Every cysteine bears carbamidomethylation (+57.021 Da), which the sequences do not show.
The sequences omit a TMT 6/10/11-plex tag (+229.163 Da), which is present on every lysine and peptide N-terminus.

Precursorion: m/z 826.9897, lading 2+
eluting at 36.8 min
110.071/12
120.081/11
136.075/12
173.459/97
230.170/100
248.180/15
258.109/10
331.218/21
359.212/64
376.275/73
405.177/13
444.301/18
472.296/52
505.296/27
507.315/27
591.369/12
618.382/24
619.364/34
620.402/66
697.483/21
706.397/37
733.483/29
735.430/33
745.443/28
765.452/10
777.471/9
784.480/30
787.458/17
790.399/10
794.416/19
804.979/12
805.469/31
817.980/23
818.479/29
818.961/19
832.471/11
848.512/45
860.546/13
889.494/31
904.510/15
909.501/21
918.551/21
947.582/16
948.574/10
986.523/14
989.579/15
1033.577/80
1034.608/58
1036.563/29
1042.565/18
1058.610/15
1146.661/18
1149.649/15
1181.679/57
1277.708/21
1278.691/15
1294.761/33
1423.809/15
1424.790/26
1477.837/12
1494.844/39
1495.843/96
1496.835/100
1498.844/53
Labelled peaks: y1 +K at 376.28 | y2 +M at 507.32 | y3 +L at 620.40 | y4 +D at 735.43 | y5 +L at 848.51 | y6 +V at 947.58 | y7 +S at 1034.61 | y8 +F at 1181.68 | y9 +I at 1294.76 | b1 +E at 359.21 | b2 +I at 472.30 | b3 +F at 619.36 | b4 +S at 706.40 | b5 +V at 805.47 | b6 +L at 918.55 | b7 +D at 1033.58 | b8 +L at 1146.66 | b9 +M at 1277.71 | b5-H2O at 787.46 | a1 at 331.22 | a2 at 444.30 | a3 at 591.37 | a5 at 777.47 | precursor-H2O++ at 817.98 | precursor-NH3++ at 818.48 | imm F at 120.08 | tag ion at 230.17
Top candidate: EIFSVLDLMK
Estimated probability: 99%
Modified residues: only the fixed ones | Molecular formula: C71[13C]8H131N13[15N]2O20S | Calculated mass: 1651.9625 Da | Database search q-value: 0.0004 | Measured neutral mass: 1651.965 Da | Residues the ladder does not order: none
Probably mixed in: FQLFGSPSGQK [z=2] - b2 at 505.30 | b3 at 618.38 | y5 at 745.44 | b4 at 765.45 | y6 at 832.47 | y7 at 889.49 | b6 at 909.50 | y8 at 1036.56 | y9 at 1149.65

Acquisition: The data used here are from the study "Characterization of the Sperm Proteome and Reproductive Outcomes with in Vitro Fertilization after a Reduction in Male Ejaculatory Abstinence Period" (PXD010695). Sample origin: Homo sapiens. Experimental condition: material: sperm from semen; clinical group: normal. Proteins were subjected to digestion with trypsin. Fragmentation was carried out by HCD, with Orbitrap Fusion as the instrument.